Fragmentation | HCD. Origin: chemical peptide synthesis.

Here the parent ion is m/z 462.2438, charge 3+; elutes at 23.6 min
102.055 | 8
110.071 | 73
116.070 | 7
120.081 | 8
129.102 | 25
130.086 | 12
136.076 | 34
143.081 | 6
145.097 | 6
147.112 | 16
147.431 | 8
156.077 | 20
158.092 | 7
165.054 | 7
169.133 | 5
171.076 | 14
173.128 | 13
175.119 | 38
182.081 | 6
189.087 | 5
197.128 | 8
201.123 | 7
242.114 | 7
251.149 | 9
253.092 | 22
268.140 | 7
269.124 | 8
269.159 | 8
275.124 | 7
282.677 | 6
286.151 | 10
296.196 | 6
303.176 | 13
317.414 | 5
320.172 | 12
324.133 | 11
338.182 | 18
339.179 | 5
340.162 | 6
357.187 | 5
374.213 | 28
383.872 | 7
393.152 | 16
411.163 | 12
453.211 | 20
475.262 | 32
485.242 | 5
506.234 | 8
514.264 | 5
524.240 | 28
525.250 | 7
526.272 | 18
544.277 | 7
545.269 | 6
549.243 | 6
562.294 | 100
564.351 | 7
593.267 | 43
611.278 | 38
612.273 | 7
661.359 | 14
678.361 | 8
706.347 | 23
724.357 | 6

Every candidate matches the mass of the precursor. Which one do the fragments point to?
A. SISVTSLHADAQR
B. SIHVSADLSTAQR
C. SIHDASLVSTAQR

C, i.e. SIHDASLVSTAQR. Ion types: b and y; matched: 4 for A, 7 for B and 12 for C.

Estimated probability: 99%
Peak assignments: 175.119 [y_1] | 303.176 [y_2] | 374.213 [y_3] | 475.262 [y_4] | 562.294 [y_5] | 661.359 [y_6] | 201.123 [b_2] | 338.182 [b_3] | 453.211 [b_4] | 524.240 [b_5] | 611.278 [b_6] | 724.357 [b_7] | 158.092 [y_1-NH3] | 286.151 [y_2-NH3] | 357.187 [y_3-NH3] | 544.277 [y_5-H2O] | 545.269 [y_5-NH3] | 320.172 [b_3-H2O] | 506.234 [b_5-H2O] | 593.267 [b_6-H2O] | 706.347 [b_7-H2O] | 173.128 [a_2] | 171.076 [ST-H2O internal] | 189.087 [ST internal] | 251.149 [IH internal] | 253.092 [HD internal] | 411.163 [HDAS internal] | 110.071 [imm. H]